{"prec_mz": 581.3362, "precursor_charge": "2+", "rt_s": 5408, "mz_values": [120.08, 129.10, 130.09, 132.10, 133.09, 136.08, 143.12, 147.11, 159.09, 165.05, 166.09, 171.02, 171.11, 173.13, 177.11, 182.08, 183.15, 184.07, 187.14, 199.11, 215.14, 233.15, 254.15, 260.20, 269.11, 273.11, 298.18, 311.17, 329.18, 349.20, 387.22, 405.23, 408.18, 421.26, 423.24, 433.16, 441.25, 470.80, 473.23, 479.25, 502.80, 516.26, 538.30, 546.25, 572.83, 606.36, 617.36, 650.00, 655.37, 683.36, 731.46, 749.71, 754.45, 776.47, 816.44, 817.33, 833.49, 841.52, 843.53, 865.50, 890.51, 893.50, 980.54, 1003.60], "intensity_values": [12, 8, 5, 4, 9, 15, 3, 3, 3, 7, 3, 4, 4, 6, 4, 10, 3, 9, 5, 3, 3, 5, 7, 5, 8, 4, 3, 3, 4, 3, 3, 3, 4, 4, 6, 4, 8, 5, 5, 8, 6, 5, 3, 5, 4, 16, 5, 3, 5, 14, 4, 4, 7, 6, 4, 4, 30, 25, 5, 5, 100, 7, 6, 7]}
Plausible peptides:
1. GTIGGGIFQAIK	confident, 99%
Elemental formula: C53H88N14O15
Monoisotopic mass: 1160.6554 Da
Explained intensity: 46%
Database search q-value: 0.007
Protein's organism: Homo sapiens
Residues whose order the peaks leave open: G1-T2, G6-I7, F8-A10
Ion assignments:
| m/z | ion |
|---|---|
| 120.08 | immonium F |
| 129.10 | y1-H2O |
| 130.09 | y1-NH3 |
| 143.12 | int IG-CO |
| 147.11 | y1 |
| 171.11 | int IG |
| 187.14 | int TI-CO |
| 215.14 | int TI |
| 254.15 | b3-H2O |
| 260.20 | y2 |
| 311.17 | b4-H2O |
| 329.18 | b4 |
| 538.30 | b7-H2O |
| 606.36 | y5 |
| 776.47 | y7 |
| 833.49 | y8 |
| 890.51 | y9 |
| 1003.60 | y10 |

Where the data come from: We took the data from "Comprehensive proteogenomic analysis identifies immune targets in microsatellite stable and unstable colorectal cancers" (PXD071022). The biological source of the sample is Homo sapiens. Recorded for this sample: material: primary tumor tissue (colon); clinical group: colorectal adenocarcinoma; extract: HLA class I peptides (W6/32 immunoprecipitation). The analysis was done without digesting the sample with a protease. The instrument was Orbitrap Ascend.